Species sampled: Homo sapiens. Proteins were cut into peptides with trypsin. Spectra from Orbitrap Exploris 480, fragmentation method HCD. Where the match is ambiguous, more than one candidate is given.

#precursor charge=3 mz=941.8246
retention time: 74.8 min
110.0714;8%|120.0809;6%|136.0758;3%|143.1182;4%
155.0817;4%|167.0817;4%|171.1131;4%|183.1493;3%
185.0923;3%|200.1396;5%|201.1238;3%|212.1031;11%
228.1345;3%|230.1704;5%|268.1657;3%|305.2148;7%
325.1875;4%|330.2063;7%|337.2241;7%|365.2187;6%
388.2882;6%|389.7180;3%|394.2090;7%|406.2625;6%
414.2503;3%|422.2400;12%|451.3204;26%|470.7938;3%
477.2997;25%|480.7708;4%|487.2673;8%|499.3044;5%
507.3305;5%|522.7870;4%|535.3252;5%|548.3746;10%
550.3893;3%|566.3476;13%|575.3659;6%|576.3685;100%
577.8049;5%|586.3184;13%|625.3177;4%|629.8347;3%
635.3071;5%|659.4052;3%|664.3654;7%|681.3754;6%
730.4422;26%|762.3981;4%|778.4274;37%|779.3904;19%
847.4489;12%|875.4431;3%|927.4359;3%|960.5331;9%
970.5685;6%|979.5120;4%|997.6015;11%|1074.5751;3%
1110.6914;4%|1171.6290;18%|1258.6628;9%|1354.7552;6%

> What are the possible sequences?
{"(tmtpro)-TAVPGPLGIEDISPNLS(ph)PDDK(tmtpro)": 0.99}

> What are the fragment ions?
{"b3": 576.37, "y4": 778.43, "y1": 451.32, "b5": 730.44, "b2": 477.30, "y8-H3PO4": 1171.63, "y2": 566.35, "y8-H3PO4^2+": 586.32, "y5-H3PO4": 847.45, "PGPLG internal": 422.24, "b8": 997.60, "PN internal": 212.10, "a3": 548.37, "y6-H3PO4": 960.53, "y9-H3PO4": 1258.66, "tag ion": 305.21, "PGPL internal": 365.22, "b11": 1354.76, "b1": 406.26, "y3": 681.38, "y8^2+": 635.31, "PGPLGI internal": 535.33, "NL-CO internal": 200.14, "PNL internal": 325.19, "AV internal": 171.11, "PLGIED internal": 625.32, "y6-H3PO4^2+": 480.77, "SP-H2O internal": 167.08, "PG internal": 155.08, "b9": 1110.69, "AV-CO internal": 143.12, "AVP internal": 268.17, "y9-H3PO4^2+": 629.83, "NL internal": 228.13, "IS internal": 201.12, "y4^2+": 389.72, "SP internal": 185.09, "y7-H3PO4": 1074.58}

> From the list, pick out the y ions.
y1, y2, y3, y4 and y8.

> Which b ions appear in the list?
b1, b2, b3, b5, b8, b9 and b11.

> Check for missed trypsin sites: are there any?
None were missed.

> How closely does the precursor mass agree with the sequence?
The m/z should be 941.8273 in theory, so the error is -2.8 ppm.